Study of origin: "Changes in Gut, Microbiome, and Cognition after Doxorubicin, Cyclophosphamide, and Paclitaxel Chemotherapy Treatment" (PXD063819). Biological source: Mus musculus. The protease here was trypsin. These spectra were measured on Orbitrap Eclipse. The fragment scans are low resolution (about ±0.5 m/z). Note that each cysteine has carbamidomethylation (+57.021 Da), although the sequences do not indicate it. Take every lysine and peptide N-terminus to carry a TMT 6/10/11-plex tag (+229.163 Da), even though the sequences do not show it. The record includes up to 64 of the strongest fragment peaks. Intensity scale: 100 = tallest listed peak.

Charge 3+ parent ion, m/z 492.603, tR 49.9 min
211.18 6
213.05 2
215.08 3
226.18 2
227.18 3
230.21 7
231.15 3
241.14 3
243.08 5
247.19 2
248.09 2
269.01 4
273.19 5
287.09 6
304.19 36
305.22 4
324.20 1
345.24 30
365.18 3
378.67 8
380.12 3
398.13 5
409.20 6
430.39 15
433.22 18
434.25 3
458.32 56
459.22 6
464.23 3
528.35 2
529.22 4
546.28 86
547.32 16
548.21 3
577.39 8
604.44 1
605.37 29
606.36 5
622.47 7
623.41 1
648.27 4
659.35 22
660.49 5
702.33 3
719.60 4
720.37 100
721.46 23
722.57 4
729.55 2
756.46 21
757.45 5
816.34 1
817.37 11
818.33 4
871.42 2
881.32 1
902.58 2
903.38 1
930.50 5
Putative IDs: {"DLFDPIIEER": 0.99}
Mods: only the fixed ones | Molecular formula: C64[13C]4H107N14[15N]O21 | Calculated monoisotopic mass: 1474.7870 Da | Matched intensity: 83% | Cleavages seen: 8 of 9 | Measured neutral mass: 1474.787 Da
Assigned peaks:
304.19	y2
345.24	b1
378.67	y6 2+
409.20	b5 2+
430.39	a2
433.22	y3
434.25	y3 iso1
458.32	b2
459.22	b2 iso1
546.28	y4
547.32	y4 iso1
577.39	a3
605.37	b3
606.36	b3 iso1
659.35	y5
660.49	y5 iso1
702.33	b4-H2O
720.37	b4
721.46	b4 iso1
756.46	y6
757.45	y6 iso1
817.37	b5
818.33	b5 iso1
871.42	y7
930.50	b6